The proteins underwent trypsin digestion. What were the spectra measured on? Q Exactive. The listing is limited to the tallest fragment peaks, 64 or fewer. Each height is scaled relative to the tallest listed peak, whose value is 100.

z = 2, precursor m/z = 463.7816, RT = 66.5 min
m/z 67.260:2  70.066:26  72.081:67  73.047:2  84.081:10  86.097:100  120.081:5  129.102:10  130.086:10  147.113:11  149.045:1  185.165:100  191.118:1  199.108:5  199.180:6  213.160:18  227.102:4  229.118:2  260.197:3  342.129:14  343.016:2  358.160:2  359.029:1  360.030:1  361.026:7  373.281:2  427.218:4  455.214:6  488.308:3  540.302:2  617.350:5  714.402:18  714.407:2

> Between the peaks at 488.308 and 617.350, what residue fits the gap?
The observed gap, 129.042, agrees with the residue mass of glutamate (E), 129.043.

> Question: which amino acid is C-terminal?
It is lysine (K).

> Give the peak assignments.
147.113: y1 +K
260.197: y2 +L
373.281: y3 +L
488.308: y4 +D
617.350: y5 +E
714.402: y6 +P
213.160: b2 +VL
129.102: y1-H2O
130.086: y1-NH3
185.165: a2
199.108: internal PE-CO
227.102: internal PE
229.118: internal DL
342.129: internal PED
358.160: internal EDL
455.214: internal LPED
70.066: immonium P
72.081: immonium V
84.081: immonium K-NH3
86.097: immonium L/I

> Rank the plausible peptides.
VLPEDLLK (0.99)

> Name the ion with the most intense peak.
That peak, m/z 86.097, is immonium L/I: the immonium ion of leucine or isoleucine.

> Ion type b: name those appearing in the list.
b2.